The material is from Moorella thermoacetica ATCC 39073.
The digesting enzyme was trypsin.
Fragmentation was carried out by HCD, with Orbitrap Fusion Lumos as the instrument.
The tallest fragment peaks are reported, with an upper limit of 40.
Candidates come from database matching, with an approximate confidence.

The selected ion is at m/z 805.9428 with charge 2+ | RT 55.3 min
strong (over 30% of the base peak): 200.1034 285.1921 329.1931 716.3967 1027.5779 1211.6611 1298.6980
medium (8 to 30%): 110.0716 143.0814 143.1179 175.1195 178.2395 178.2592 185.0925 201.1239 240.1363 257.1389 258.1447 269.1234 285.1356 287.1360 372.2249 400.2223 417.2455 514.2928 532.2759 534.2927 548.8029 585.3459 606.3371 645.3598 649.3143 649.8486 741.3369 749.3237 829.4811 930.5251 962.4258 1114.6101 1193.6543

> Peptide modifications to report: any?
Negative.

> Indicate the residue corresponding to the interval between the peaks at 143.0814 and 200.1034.
Between the peaks lies a gap of 57.0220, matching glycine (G), for which the residue mass is 57.0215.

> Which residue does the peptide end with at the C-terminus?
K (lysine).

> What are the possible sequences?
AAGISPSPTLAIDAQAK
Confidence: 0.99

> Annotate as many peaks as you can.
143.08  b2
185.09  internal SP
200.10  b3
201.12  y2-NH3
240.14  internal GIS-H2O
258.14  internal GIS
372.22  a5
400.22  b5
417.25  y4
514.29  y10 2+
532.28  y5
548.80  y11-H2O 2+
606.34  y12 2+
645.36  y6
649.85  y13 2+
716.40  y7
829.48  y8
930.53  y9
1027.58  y10
1114.61  y11
1193.65  y12-H2O
1211.66  y12
1298.70  y13

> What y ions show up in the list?
y4, y5, y6, y7, y8, y9, y10, y11, y12 and y13.